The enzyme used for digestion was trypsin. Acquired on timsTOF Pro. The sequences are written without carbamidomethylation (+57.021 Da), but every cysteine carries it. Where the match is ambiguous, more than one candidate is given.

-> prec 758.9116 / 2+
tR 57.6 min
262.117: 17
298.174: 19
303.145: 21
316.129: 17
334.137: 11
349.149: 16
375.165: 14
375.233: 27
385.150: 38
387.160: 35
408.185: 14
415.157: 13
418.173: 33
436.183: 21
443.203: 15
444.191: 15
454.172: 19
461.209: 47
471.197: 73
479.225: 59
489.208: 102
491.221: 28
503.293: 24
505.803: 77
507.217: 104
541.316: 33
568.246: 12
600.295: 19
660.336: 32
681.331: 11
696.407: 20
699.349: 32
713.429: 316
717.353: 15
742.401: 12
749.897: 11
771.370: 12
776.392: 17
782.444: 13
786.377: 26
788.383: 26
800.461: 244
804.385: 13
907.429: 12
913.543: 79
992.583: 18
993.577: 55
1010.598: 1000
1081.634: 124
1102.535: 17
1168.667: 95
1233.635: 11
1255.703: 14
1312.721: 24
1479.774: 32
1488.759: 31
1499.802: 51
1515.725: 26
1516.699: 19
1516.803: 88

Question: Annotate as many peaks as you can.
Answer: 375.23 is y3 +TVR; 503.29 is y4 +Q; 713.43 is y6 +PI; 800.46 is y7 +S; 913.54 is y8 +L; 1010.60 is y9 +P; 505.80 is y9++; 1081.63 is y10 +A; 541.32 is y10++; 1168.67 is y11 +S; 1255.70 is y12 +S; 1312.72 is y13 +G; 262.12 is b3 +GFG; 349.15 is b4 +S; 436.18 is b5 +S; 507.22 is b6 +A; 717.35 is b8 +PL; 804.39 is b9 +S; 696.41 is y6-NH3; 782.44 is y7-H2O; 992.58 is y9-H2O; 993.58 is y9-NH3; 418.17 is b5-H2O; 489.21 is b6-H2O; 699.35 is b8-H2O; 786.38 is b9-H2O; 408.19 is a5; 479.23 is a6; 776.39 is a9; 749.90 is precursor-H2O++; 1516.80 is precursor; 298.17 is internal-PLS

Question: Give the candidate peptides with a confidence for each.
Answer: GFGSSAPLSPIQTVR - 99%

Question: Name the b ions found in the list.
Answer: b3, b4, b5, b6, b8 and b9.